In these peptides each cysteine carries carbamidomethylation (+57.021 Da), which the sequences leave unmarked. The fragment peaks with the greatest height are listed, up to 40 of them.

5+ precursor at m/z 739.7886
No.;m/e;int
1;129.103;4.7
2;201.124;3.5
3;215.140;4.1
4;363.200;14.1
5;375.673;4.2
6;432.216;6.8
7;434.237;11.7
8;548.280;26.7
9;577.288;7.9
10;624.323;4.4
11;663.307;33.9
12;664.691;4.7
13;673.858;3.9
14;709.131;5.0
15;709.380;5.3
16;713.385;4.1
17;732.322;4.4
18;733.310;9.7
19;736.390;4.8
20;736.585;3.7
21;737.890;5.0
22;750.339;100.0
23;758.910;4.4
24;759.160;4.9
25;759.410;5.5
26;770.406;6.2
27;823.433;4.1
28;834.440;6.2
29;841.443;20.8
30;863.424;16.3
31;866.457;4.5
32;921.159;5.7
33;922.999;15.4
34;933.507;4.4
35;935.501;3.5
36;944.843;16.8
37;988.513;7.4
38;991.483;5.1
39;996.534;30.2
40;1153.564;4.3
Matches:
1. GKYSRLEVQADVQKEIFPKDTASLGAISDNASTR (90%)
Modifications: none; Molecular formula: C159H260N46O55; Theoretical neutral mass: 3693.8962 Da; Error: +2.8 ppm; Share of listed intensity explained: 77%; Taxon: Homo sapiens; Neutral mass: 3693.907 Da; Order not shown by the fragments: G1-D11, K14-E15, P18-L24, S32-R34
Matched peaks: 201.12 = internal-SL, 363.20 = y3, 375.67 = y7^2, 432.22 = y8^2, 434.24 = y4, 548.28 = y5, 624.32 = b11^2, 663.31 = y6, 664.69 = b17^3, 673.86 = b12^2, 732.32 = y7-H2O, 733.31 = y7-NH3, 736.39 = p-NH3^5, 736.59 = p-NH3^5+i, 737.89 = b13^2, 750.34 = y7, 863.42 = y8, 866.46 = b15^2, 921.16 = b25^3, 923.00 = b16^2, 944.84 = b26^3, 991.48 = y10, 996.53 = b17^2

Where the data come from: The sample material stems from Homo sapiens. Enzyme used for proteolysis: trypsin. Dissociation method: HCD.